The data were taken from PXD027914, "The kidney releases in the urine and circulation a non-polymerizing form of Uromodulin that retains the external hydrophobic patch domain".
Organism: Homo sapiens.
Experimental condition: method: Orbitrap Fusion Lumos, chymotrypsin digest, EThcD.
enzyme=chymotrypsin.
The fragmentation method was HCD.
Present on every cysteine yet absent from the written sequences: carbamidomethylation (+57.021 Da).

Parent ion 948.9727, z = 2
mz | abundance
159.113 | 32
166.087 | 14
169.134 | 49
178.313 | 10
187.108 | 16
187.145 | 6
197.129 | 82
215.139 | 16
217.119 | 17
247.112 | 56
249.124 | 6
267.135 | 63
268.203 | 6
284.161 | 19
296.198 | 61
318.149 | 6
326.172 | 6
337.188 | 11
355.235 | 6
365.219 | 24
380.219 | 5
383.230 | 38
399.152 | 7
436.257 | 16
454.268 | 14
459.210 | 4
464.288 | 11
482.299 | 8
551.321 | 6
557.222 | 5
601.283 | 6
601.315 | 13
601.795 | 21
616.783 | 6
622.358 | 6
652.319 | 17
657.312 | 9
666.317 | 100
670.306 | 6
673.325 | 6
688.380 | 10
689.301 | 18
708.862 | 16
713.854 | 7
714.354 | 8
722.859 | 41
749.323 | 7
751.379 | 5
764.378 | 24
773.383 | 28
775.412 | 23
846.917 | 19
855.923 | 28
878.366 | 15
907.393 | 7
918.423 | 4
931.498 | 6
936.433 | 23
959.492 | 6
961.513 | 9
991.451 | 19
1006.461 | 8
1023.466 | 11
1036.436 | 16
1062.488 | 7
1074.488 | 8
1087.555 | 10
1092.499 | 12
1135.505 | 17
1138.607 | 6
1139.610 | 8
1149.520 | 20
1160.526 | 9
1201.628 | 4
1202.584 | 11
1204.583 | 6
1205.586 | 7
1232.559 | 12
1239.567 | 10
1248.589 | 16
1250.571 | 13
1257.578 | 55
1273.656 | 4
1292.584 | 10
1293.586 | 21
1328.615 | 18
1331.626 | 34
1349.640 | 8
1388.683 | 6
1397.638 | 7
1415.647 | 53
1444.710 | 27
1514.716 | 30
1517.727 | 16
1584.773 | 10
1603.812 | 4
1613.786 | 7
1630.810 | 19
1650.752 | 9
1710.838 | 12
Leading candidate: SVPVVSAPHSPSQDELTF
Est. probability: 99%
Formula: C84H129N21O29 | Calculated mass: 1895.9265 Da | Backbone bonds with an ion: 14 of 17 | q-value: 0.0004 | Protein match: ICOS ligand (ICOSLG, O75144) | Protein positions: 139-156 | Organism: Homo sapiens | Precursor neutral mass: 1895.931 Da | Residues whose order the peaks leave open: S1-V2, P11-Q13
Explained peaks:
y1 166.09
y2 267.14
y3 380.22
y8 936.43
y9 1023.47
y10 1160.53
y11 1257.58
y12 1328.62
y13 1415.65
y14 1514.72
y15 1613.79
y16 1710.84
y16++ 855.92
b2 187.11
b3 284.16
b4 383.23
b5 482.30
b10 961.51
b13 1273.66
b14 1388.68
b15 1517.73
b16 1630.81
y2-H2O 249.12
y8-H2O 918.42
y11-H2O 1239.57
y13-H2O 1397.64
y16-H2O++ 846.92
b4-H2O 365.22
b5-H2O 464.29
b6-H2O 551.32
b7-H2O 622.36
a2 159.11
a4 355.24
internal VPV 296.20
internal PVVSA 454.27
internal DELT 459.21
internal PSQDE 557.22
internal PSQDEL 670.31